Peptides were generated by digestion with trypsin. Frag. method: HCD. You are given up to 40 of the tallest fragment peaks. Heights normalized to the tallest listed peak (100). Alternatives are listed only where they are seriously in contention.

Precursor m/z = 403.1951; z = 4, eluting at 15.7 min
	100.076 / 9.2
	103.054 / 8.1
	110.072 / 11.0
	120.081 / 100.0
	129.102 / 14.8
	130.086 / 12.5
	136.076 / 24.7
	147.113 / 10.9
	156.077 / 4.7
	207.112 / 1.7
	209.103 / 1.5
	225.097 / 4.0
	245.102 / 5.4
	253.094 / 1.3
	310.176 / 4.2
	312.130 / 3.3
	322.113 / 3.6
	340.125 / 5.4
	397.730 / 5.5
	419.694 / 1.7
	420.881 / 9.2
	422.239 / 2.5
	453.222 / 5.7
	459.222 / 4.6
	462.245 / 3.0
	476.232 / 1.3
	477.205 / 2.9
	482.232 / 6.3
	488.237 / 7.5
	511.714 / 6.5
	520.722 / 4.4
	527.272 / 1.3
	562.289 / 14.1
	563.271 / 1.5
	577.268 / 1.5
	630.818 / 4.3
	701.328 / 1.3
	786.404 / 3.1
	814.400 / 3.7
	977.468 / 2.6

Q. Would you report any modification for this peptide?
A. Modifications to report: none.

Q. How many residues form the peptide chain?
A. Residue count: 14.

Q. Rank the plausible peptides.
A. FSDHAEEGRASIYK 99%

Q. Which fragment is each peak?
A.
imm H: 110.072
imm F: 120.081
y1-H2O: 129.102
y1-NH3: 130.086
imm Y: 136.076
y1: 147.113
a2: 207.112
internal HA: 209.103
internal DH-CO: 225.097
internal DH: 253.094
y2: 310.176
internal SDH-H2O: 322.113
internal SDH: 340.125
y7^2: 397.730
y11^3: 420.881
y12^3: 459.222
y8^2: 462.245
y13^3: 488.237
y10^2: 562.289
y11^2: 630.818

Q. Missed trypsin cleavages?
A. Total missed: 1 (after R9).

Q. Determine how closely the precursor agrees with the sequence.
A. The error is -1.2 ppm, given a calculated m/z of 403.1956.